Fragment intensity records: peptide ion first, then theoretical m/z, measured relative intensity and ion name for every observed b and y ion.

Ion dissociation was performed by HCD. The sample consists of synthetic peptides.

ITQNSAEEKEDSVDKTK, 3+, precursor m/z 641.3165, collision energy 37
* {147.113, 32.0} = y1
* {215.139, 56.0} = b2
* {248.160, 100.0} = y2
* {339.195, 3.0} = y6++
* {343.198, 4.0} = b3
* {376.255, 83.0} = y3
* {491.282, 54.0} = y4
* {525.277, 14.0} = y9++
* {589.799, 18.0} = y10++
* {590.351, 16.0} = y5
* {654.320, 15.0} = y11++
* {677.383, 63.0} = y6
* {689.838, 32.0} = y12++
* {733.354, 45.0} = y13++
* {773.847, 7.0} = b14++
* {790.376, 71.0} = y14++
* {792.410, 52.0} = y7
* {837.894, 12.0} = b15++
* {854.405, 16.0} = y15++
* {888.418, 8.0} = b16++
* {904.929, 55.0} = y16++
* {921.452, 62.0} = y8
* {1049.547, 40.0} = y9
* {1178.590, 37.0} = y10
* {1307.633, 26.0} = y11
* {1332.591, 8.0} = b12
* {1378.670, 19.0} = y12
* {1465.702, 17.0} = y13
* {1579.745, 10.0} = y14

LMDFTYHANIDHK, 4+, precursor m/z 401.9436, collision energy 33
* {142.589, 6.0} = y2++
* {147.113, 39.0} = y1
* {245.132, 9.0} = b2
* {278.812, 2.0} = y7+++
* {284.172, 100.0} = y2
* {313.666, 1.0} = y5++
* {349.185, 2.0} = y6++
* {360.159, 9.0} = b3
* {399.199, 22.0} = y3
* {417.714, 52.0} = y7++
* {499.246, 17.0} = y8++
* {512.283, 8.0} = y4
* {549.770, 19.0} = y9++
* {623.304, 7.0} = y10++
* {626.326, 20.0} = y5
* {680.818, 6.0} = y11++
* {697.363, 49.0} = y6
* {834.422, 29.0} = y7
* {997.485, 8.0} = y8
* {1098.533, 4.0} = y9

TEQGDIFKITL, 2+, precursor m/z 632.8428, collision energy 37
* {132.102, 45.0} = y1
* {231.098, 100.0} = b2
* {233.150, 95.0} = y2
* {346.234, 5.0} = y3
* {359.156, 15.0} = b3
* {416.178, 5.0} = b4
* {474.329, 43.0} = y4
* {531.205, 25.0} = b5
* {621.397, 30.0} = y5
* {644.289, 15.0} = b6
* {791.357, 7.0} = b7
* {906.529, 7.0} = y8
* {1032.536, 12.0} = b9

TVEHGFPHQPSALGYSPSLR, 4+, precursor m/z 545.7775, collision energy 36
* {175.119, 25.0} = y1
* {201.123, 14.0} = b2
* {236.648, 33.0} = y4++
* {280.164, 10.0} = y5++
* {288.203, 6.0} = y2
* {375.235, 29.0} = y3
* {453.217, 7.0} = b8++
* {467.225, 6.0} = b4
* {472.288, 100.0} = y4
* {517.246, 34.0} = b9++
* {524.246, 6.0} = b5
* {559.320, 45.0} = y5
* {609.289, 17.0} = b11++
* {644.807, 22.0} = b12++
* {671.315, 21.0} = b6
* {701.349, 6.0} = b13++
* {722.383, 9.0} = y6
* {729.860, 9.0} = b14++
* {779.405, 18.0} = y7
* {905.426, 17.0} = b8
* {1033.485, 19.0} = b9

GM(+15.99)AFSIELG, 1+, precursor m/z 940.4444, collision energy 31
* {189.123, 3.0} = y2
* {205.064, 47.0} = b2
* {276.101, 100.0} = b3
* {318.166, 5.0} = y3
* {423.170, 19.0} = b4
* {510.202, 17.0} = b5
* {623.286, 13.0} = b6
* {752.328, 12.0} = b7

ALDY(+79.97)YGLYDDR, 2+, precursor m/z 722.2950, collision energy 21
* {175.119, 9.0} = y1
* {185.128, 32.0} = b2
* {290.146, 19.0} = y2
* {300.155, 25.0} = b3
* {405.173, 34.0} = y3
* {543.185, 43.0} = b4
* {568.236, 77.0} = y4
* {572.721, 2.0} = y8++
* {630.234, 78.0} = y9++
* {681.320, 20.0} = y5
* {686.776, 28.0} = y10++
* {706.248, 40.0} = b5
* {738.342, 100.0} = y6
* {763.270, 17.0} = b6
* {876.354, 35.0} = b7
* {901.405, 62.0} = y7
* {1039.417, 14.0} = b8
* {1144.435, 21.0} = y8
* {1154.444, 10.0} = b9
* {1259.462, 68.0} = y9
* {1269.471, 3.0} = b10

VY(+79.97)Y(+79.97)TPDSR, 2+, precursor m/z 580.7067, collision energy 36
* {175.119, 42.0} = y1
* {262.151, 100.0} = y2
* {343.105, 49.0} = b2
* {377.178, 3.0} = y3
* {474.231, 43.0} = y4
* {575.278, 21.0} = y5
* {586.135, 17.0} = b3
* {687.183, 2.0} = b4
* {818.308, 33.0} = y6
* {1061.338, 26.0} = y7

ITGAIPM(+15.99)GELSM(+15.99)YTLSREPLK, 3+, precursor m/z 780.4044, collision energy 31
* {147.113, 16.1} = y1
* {215.139, 18.5} = b2
* {272.160, 16.1} = b3
* {343.198, 64.2} = b4
* {357.250, 12.3} = y3
* {456.282, 7.4} = b5
* {727.390, 3.7} = y12++
* {729.425, 12.3} = y6
* {757.391, 3.7} = b8
* {820.422, 11.1} = y14++
* {842.509, 4.9} = y7
* {893.939, 8.6} = y15++
* {927.460, 2.5} = b17++
* {942.466, 100.0} = y16++
* {943.557, 8.6} = y8
* {999.008, 7.4} = y17++
* {999.518, 12.3} = b10
* {1063.037, 7.4} = y19++
* {1086.550, 3.7} = b11
* {1106.620, 6.2} = y9
* {1113.561, 7.4} = y20++
* {1253.656, 3.7} = y10
* {1340.688, 6.2} = y11
* {1453.772, 6.2} = y12

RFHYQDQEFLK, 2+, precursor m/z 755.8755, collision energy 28
* {147.113, 29.0} = y1
* {260.197, 23.0} = y2
* {407.265, 20.0} = y3
* {424.196, 5.0} = b6++
* {441.236, 5.0} = b3
* {488.225, 13.0} = b7++
* {552.747, 100.0} = b8++
* {604.299, 10.0} = b4
* {626.281, 65.0} = b9++
* {664.366, 19.0} = y5
* {682.823, 14.0} = b10++
* {732.358, 5.0} = b5
* {847.385, 39.0} = b6
* {975.443, 11.0} = b7
* {1070.515, 4.0} = y8
* {1104.486, 39.0} = b8
* {1251.554, 30.0} = b9
* {1364.638, 21.0} = b10

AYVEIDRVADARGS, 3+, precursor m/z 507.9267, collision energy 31
* {235.108, 31.0} = b2
* {319.172, 2.0} = y3
* {334.176, 5.0} = b3
* {416.225, 29.0} = y8++
* {463.219, 2.0} = b4
* {473.739, 23.0} = y9++
* {530.281, 49.0} = y10++
* {594.802, 86.0} = y11++
* {644.336, 100.0} = y12++
* {725.868, 4.0} = y13++

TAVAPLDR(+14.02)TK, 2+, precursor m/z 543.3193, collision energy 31
* {173.092, 25.0} = b2
* {272.160, 26.0} = b3
* {343.198, 4.0} = b4
* {372.224, 40.0} = y6++
* {407.743, 21.0} = y7++
* {457.277, 9.0} = y8++
* {533.304, 2.0} = y4
* {743.441, 100.0} = y6
* {814.478, 39.0} = y7
* {913.547, 16.0} = y8

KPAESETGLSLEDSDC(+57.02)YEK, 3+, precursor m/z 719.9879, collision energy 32
* {147.113, 12.0} = y1
* {226.155, 4.0} = b2
* {276.155, 10.0} = y2
* {297.192, 3.0} = b3
* {400.693, 2.0} = b8++
* {426.235, 6.0} = b4
* {439.219, 19.0} = y3
* {457.235, 3.0} = b9++
* {500.751, 13.0} = b10++
* {513.267, 5.0} = b5
* {579.735, 3.0} = y9++
* {599.249, 32.0} = y4
* {621.814, 2.0} = b12++
* {642.309, 9.0} = b6
* {708.303, 3.0} = y12++
* {714.276, 17.0} = y5
* {743.357, 12.0} = b7
* {800.378, 64.0} = b8
* {801.308, 43.0} = y6
* {913.463, 48.0} = b9
* {916.335, 97.0} = y7
* {1000.495, 55.0} = b10
* {1045.378, 100.0} = y8
* {1113.579, 10.0} = b11
* {1158.462, 24.0} = y9
* {1242.621, 3.0} = b12
* {1245.494, 24.0} = y10
* {1358.578, 1.0} = y11
* {1415.599, 1.0} = y12